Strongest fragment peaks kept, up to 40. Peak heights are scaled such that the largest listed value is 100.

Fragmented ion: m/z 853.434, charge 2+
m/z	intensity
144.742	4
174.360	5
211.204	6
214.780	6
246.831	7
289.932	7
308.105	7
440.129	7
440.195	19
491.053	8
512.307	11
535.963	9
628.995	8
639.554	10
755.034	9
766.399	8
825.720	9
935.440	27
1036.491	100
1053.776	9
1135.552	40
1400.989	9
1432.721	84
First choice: SSVPSLVTSADEVSTAR
Assignment confidence: 90%
Formula: C70H120N20O29
Explained intensity: 63%
Bond coverage: 5 of 16
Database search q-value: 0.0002
Observed mass: 1704.853 Da
Order not fixed by the main ion series: P4-L6, S9-R17
Ions assigned:
144.742	4	?
174.360	5	?
211.204	6	?
214.780	6	?
246.831	7	?
289.932	7	?
308.105	7	?
440.129	7	?
440.195	19	?
491.053	8	?
512.307	11	?
535.963	9	?
628.995	8	?
639.554	10	?
755.034	9	?
766.399	8	y15^2+
825.720	9	?
935.440	27	y9
1036.491	100	y10
1053.776	9	?
1135.552	40	y11
1400.989	9	?
1432.721	84	y14

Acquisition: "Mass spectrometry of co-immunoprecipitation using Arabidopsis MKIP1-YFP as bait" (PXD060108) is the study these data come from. Taxonomy: Arabidopsis thaliana. Soluble leaf proteins immunoprecipitated with anti-YFP µMACS beads; TCA precipitation, microwave trypsin digestion, optional Phoenix cleanup; nanoAcquity C18 90-min gradient, Q Exactive DDA top12 HCD; MaxQuant. Cleaved with trypsin. The mass spectrometer was Q Exactive. The software merged each recognised isotope cluster into one peak at charge 1.